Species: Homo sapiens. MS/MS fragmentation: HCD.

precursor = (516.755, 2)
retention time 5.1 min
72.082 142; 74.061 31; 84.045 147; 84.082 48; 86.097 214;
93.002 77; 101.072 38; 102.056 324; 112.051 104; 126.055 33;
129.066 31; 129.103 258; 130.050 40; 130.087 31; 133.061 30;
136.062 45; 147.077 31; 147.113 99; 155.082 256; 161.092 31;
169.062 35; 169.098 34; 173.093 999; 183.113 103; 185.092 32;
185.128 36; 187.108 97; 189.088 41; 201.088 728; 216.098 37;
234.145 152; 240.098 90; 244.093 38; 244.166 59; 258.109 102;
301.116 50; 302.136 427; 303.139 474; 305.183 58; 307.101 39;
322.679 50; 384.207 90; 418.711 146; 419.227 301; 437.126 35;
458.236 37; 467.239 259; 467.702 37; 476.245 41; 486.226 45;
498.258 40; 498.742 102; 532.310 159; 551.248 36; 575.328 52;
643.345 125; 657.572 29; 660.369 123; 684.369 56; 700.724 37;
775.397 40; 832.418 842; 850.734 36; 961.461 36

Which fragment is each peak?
{"y1": 147.11, "y2": 234.15, "y3": 305.18, "y4": 419.23, "y5": 532.31, "y6": 660.37, "y7": 775.40, "y8": 832.42, "y9": 961.46, "b2": 201.09, "b3": 258.11, "y1-H2O": 129.10, "y1-NH3": 130.09, "y6-NH3": 643.35, "b3-H2O": 240.10, "a2": 173.09, "internal DQ-CO": 216.10, "internal DQ": 244.09, "internal GDQ": 301.12, "imm(E-H2O)": 84.05, "imm(K-NH3)": 84.08, "imm(L/I)": 86.10, "imm(Q)": 101.07, "imm(E)": 102.06}

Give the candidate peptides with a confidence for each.
AEGDQINASK, probability 0.99

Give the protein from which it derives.
Heterogeneous nuclear ribonucleoprotein A/B (HNRNPAB, Q99729), residues 54 to 63.

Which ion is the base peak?
m/z: 173.093 | Ion: a2 | Description: the first 2 residues (AE), charge 1+, minus CO

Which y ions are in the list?
y1, y2, y3, y4, y5, y6, y7, y8 and y9.